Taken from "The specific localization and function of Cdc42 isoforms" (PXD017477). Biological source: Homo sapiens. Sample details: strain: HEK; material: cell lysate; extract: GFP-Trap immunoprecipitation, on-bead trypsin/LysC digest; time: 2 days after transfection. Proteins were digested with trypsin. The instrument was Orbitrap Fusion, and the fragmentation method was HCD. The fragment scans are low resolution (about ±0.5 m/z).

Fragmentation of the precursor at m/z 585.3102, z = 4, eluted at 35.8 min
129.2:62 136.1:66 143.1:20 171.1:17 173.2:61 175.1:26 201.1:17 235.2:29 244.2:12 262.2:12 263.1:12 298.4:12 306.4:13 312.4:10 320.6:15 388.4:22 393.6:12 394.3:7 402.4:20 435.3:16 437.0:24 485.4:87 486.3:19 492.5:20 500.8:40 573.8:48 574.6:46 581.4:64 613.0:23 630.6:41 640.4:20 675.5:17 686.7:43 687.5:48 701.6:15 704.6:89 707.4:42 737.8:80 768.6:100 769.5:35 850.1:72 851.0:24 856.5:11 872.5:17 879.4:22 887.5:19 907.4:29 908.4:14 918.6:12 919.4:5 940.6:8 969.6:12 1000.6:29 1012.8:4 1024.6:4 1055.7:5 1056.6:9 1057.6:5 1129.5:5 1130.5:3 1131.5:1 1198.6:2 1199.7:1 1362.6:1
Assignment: KVSSTHYYLLPERPSYLER [0.99]
Precursor error: -0.0 ppm | Explained intensity: 41% | Bonds covered: 10 of 18 | Neutral mass: 2337.212 Da | Order not fixed by the main ion series: S4-T5, P11-E18
Explained peaks: 768.6 y12 2+ | 704.6 y17 3+ | 737.8 y18 3+ | 850.1 y13 2+ | 136.1 imm(Y) | 573.8 y9 2+ | 686.7 y11 2+ | 630.6 y10 2+ | 175.1 y1 | 613.0 y14 3+ | 402.4 b7 2+ or b4 | 640.4 b6 | 675.5 y16 3+ | 320.6 b6 2+ | 918.6 y14 2+ | 1129.5 y9-NH3 | 1012.8 y16 2+ | 1130.5 y9-NH3 M+1